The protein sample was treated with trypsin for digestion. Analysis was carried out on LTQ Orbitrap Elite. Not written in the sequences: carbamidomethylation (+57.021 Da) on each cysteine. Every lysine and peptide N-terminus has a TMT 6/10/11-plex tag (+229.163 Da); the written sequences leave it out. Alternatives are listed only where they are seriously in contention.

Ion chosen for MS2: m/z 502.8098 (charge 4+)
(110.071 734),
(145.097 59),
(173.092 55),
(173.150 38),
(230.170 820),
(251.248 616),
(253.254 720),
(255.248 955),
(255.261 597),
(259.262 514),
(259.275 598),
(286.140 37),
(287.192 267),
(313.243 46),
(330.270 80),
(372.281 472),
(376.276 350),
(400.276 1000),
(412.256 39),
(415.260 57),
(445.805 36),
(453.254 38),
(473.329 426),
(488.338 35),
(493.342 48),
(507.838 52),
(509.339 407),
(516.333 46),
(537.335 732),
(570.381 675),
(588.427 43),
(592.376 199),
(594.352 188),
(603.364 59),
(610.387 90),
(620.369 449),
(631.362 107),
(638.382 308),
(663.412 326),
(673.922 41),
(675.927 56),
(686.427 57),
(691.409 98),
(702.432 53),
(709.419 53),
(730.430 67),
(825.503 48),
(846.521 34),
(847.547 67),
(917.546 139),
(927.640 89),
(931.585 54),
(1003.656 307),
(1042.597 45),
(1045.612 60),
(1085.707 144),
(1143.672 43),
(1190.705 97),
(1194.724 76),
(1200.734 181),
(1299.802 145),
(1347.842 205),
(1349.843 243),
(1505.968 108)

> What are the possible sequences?
GIHTAVDASKPPK
Est. probability: 0.99

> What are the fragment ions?
400.276,b2
230.170,intact tag
110.071,imm H
537.335,b3
570.381,y3
372.281,a2
620.369,b4-H2O
473.329,y2
509.339,a3
376.276,y1
638.382,b4
287.192,b1
1200.734,y7
1299.802,y8
1085.707,y6
631.362,internal DASK
691.409,b5-H2O
610.387,a4
927.640,y4
145.097,internal TA-CO
173.092,internal TA
709.419,b5
507.838,y5++
516.333,internal ASK
453.254,b7-H2O++
286.140,internal AVD

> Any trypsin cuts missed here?
No, none.

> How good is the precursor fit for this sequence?
A theoretical m/z of 502.8094 puts the error at +0.8 ppm.